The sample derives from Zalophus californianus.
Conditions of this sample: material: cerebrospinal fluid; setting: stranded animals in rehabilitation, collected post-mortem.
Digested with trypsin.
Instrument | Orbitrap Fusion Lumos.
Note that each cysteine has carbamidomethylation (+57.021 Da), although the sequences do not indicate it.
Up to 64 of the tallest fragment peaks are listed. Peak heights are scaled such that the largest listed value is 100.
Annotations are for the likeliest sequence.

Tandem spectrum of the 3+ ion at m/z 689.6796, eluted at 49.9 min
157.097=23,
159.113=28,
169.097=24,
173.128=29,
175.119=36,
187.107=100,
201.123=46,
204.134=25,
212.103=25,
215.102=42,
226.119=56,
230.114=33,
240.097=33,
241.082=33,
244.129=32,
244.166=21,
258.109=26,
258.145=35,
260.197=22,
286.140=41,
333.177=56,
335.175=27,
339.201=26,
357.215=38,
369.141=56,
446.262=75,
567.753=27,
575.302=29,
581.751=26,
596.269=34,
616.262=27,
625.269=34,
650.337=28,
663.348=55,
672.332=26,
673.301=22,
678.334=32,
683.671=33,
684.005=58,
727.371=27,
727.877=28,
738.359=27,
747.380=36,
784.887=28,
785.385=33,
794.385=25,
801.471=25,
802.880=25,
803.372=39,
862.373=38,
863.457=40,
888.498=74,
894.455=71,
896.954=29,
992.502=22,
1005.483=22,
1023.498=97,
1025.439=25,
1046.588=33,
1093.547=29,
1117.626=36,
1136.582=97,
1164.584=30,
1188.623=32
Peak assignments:
* 333.177 = y(3) +GEK
* 446.262 = y(4) +L
* 575.302 = y(5) +E
* 801.471 = y(7) +LL
* 888.498 = y(8) +S
* 1188.623 = y(10) +YH
* 727.371 = y(12) 2+ +HQ
* 784.887 = y(13) 2+ +D
* 258.109 = b(2) +QE
* 258.145 = y(2)-H2O
* 650.337 = y(11)-NH3 2+
* 896.954 = y(15)-NH3 2+
* 240.097 = b(2)-H2O
* 241.082 = b(2)-NH3
* 369.141 = b(3)-NH3
* 596.269 = b(5)-H2O
* 862.373 = b(7)-NH3
* 1025.439 = b(8)-NH3
* 581.751 = b(9)-NH3 2+
* 625.269 = b(10)-NH3 2+
* 738.359 = b(12)-NH3 2+
* 802.880 = b(13)-NH3 2+
* 230.114 = a(2)
* 683.671 = precursor-H2O 3+
* 684.005 = precursor-NH3 3+
* 727.877 = y(12) 2+ M+1
* 785.385 = y(13) 2+ M+1
Assignment: QEQIDHQYHSLLELGEK (0.99)
Mods: none | Formula: C90H139N25O31 | Precursor mass error: +4.9 ppm | Matched intensity: 41% | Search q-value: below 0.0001 | Protein's organism: Zalophus californianus